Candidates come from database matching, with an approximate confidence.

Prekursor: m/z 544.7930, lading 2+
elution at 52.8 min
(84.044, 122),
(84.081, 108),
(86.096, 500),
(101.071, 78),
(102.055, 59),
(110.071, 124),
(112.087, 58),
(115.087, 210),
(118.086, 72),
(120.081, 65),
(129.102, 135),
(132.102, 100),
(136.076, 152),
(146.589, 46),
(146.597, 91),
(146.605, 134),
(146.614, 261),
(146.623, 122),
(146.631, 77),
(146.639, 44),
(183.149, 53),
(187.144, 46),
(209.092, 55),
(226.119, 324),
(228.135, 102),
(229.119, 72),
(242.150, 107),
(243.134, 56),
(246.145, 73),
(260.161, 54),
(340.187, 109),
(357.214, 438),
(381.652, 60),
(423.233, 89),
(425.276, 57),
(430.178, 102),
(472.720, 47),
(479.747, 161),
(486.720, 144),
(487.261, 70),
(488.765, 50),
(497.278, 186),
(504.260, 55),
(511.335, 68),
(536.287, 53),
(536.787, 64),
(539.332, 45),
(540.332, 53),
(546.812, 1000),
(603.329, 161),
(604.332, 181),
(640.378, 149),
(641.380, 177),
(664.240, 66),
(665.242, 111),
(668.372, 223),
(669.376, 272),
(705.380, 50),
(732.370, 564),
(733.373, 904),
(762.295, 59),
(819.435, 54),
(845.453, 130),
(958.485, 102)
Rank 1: RM[Oxidation]SLVEPQI
Match probability: 99%
Modified residues: oxidation on M2
Error: +1.7 ppm
Bonds covered: 5 of 8
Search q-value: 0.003
Source protein: Exosome complex exonuclease RRP44 (DIS3, Q9Y2L1)
Observed mass: 1087.571 Da
Labelled peaks: 132.10 y1 +I, 260.16 y2 +Q, 357.21 y3 +P, 504.26 b4, 603.33 b5 +V, 732.37 b6 +E, 242.15 y2-H2O, 243.13 y2-NH3, 340.19 y3-NH3, 539.33 b5-CH4SO, 668.37 b6-CH4SO, 84.04 E-H2O immonium, 86.10 L/I immonium, 101.07 Q immonium, 102.06 E immonium, 112.09 R-NH3 immonium

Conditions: This sample is of Homo sapiens origin. No protease digestion was performed before the peptides were measured. Which instrument and fragmentation? Orbitrap Fusion and HCD.